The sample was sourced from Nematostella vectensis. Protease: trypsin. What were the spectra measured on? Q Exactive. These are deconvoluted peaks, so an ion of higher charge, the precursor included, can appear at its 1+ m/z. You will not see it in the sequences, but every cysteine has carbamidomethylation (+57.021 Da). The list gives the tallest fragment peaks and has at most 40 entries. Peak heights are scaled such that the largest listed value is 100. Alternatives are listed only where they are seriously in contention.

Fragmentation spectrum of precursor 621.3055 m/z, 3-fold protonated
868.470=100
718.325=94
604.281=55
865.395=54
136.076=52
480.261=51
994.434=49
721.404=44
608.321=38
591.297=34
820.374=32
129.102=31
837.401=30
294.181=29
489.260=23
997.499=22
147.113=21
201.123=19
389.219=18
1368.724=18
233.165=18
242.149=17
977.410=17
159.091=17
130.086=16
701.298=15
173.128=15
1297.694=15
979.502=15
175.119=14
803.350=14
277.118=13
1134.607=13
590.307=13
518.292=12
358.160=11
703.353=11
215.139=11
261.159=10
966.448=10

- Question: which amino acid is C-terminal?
  Lysine [K].

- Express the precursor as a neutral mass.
  Multiplying (m/z − 1.00728) by 3 gives a neutral mass of 1860.895 Da.

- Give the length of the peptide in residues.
  It has 14 residues.

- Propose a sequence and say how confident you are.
  GRFQDNFEFLQWFK (very high, 99%)

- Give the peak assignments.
  129.102 y(1)-H2O, 130.086 y(1)-NH3, 147.113 y(1), 159.091 immonium W, 233.165 int. FL-CO, 242.149 int. LQ, 261.159 int. FL, 277.118 int. FE, 294.181 y(2), 389.219 int. FLQ, 480.261 y(3), 489.260 b(4), 590.307 y(4)-H2O, 591.297 y(4)-NH3, 604.281 b(5), 608.321 y(4), 701.298 b(6)-NH3, 718.325 b(6), 721.404 y(5), 837.401 a(7), 865.395 b(7), 868.470 y(6), 966.448 a(8), 977.410 b(8)-NH3, 979.502 y(7)-H2O, 994.434 b(8), 997.499 y(7)

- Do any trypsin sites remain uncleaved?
  Total missed: 1 (after R2).